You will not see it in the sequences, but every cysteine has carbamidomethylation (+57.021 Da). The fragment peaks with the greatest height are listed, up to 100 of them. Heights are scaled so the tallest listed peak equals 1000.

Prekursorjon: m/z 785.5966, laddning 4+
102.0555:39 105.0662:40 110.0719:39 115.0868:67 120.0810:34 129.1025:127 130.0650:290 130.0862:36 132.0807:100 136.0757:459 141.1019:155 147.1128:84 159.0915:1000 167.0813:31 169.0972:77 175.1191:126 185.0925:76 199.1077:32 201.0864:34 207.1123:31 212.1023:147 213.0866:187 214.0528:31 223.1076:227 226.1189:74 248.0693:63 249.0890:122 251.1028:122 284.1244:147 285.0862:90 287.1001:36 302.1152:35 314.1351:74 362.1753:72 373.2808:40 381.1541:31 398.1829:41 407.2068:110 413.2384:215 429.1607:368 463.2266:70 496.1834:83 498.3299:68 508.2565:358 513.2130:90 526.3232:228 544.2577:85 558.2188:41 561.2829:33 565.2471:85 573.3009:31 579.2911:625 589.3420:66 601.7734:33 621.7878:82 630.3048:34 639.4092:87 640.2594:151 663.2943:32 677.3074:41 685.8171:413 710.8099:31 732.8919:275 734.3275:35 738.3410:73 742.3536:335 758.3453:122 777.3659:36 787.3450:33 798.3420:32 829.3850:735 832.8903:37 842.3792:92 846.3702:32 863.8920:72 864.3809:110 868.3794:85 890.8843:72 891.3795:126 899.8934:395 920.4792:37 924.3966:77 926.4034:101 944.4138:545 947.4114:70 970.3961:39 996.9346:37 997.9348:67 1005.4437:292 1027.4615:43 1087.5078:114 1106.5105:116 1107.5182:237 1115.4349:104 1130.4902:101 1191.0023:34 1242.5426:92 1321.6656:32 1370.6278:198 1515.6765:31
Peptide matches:
  APDPSLCHHNLQPTDDPNWDSYATTMR - 99%
Modified residues: only the fixed ones
Calculated monoisotopic mass: 3138.3560 Da
Precursor error: +0.4 ppm
Share of listed intensity explained: 65%
Observed mass: 3138.357 Da
Order not shown by the fragments: A1-P2, P4-N10, P13-D15, P17-N18, T25-M26
Peak labels: Imm-W (159.09); y7 (829.39); y5 (579.29); y8 (944.41); Imm-Y (136.08); b12++ (685.82); b16++ (899.89); internal PTDD (429.16); y4 (508.26); y6 (742.35); b18++ (1005.44); internal SY-CO (223.11); b12 (1370.63); internal PD (213.09); a2 (141.10); internal PTDDPN (640.26); b3 (284.12); internal PN (212.10); y1 (175.12); b16-H2O++ isotope (891.38); internal SY (251.10); y3 (407.21); y9 (1130.49); y8-H2O (926.40); b15++ (842.38); internal DPNW (513.21); b10++ (565.25); b11++ (621.79); b2 (169.10); internal PS (185.09); internal QP (226.12); internal PTD (314.14); b16-H2O++ (890.88); internal PNW (398.18); b12-NH3++ (677.31); Imm-H (110.07); b18-NH3++ (996.93); internal WD (302.12); b21-NH3++ (1191.00); y5-H2O (561.28); internal PT (199.11); internal PS-H2O (167.08)

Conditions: The sample is from Homo sapiens. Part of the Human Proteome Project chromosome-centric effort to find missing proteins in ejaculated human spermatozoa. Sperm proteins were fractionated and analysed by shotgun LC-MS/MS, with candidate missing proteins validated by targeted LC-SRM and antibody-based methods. Sample details: material: ejaculated spermatozoa. Cleavage enzyme: trypsin. Fragment ions were generated by HCD.